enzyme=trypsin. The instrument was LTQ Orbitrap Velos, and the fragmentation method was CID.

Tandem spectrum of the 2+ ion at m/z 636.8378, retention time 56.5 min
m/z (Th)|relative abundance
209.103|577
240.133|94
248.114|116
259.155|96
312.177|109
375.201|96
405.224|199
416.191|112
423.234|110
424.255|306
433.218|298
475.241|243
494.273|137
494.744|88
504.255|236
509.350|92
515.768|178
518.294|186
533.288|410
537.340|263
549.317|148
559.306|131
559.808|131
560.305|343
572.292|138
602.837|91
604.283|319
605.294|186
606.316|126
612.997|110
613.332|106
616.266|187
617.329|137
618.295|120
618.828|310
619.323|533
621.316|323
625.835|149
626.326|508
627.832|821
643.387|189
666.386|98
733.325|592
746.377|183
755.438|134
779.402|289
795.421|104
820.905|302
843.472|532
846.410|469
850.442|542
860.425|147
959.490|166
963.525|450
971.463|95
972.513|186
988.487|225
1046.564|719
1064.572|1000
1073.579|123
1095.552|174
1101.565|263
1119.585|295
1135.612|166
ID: HATIATENFIR
Match confidence: confident, 99%
PTMs: none
Monoisotopic mass: 1271.6622 Da
Error: -0.9 ppm
Intensity explained: 34%
Cleavages seen: 6 of 10
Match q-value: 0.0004
Neutral mass: 1271.661 Da
What each peak is:
* 549.317 = y4
* 779.402 = y6
* 850.442 = y7
* 963.525 = y8
* 1064.572 = y9
* 1135.612 = y10
* 209.103 = b2
* 423.234 = b4
* 494.273 = b5
* 1046.564 = y9-H2O
* 559.306 = y10-H2O^2
* 405.224 = b4-H2O
* 627.832 = p-H2O^2
* 375.201 = internal NFI
* 559.808 = y10-H2O^2 M+1